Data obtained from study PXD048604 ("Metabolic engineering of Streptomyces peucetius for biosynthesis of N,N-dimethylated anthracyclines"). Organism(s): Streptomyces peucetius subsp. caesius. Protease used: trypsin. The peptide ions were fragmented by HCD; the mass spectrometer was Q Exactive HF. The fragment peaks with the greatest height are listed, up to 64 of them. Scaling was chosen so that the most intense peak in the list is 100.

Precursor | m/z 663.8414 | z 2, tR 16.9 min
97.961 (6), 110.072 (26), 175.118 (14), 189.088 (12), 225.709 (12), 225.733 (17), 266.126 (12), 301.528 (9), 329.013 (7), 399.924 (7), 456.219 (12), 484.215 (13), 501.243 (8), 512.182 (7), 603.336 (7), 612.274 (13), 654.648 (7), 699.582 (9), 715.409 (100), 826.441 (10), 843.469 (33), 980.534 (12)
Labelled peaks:
y1 175.118
y7 715.409
y8 843.469
y9 980.534
b2 189.088
b5 484.215
b6 612.274
y8-NH3 826.441
a5 456.219
HQ internal 266.126
immonium H 110.072
Rank 1: STSAHQPATATVR 0.90
Modifications: none; Chemical formula: C54H91N19O20; Monoisotopic mass: 1325.6688 Da; Precursor mass error: -0.4 ppm; Share of listed intensity explained: 73%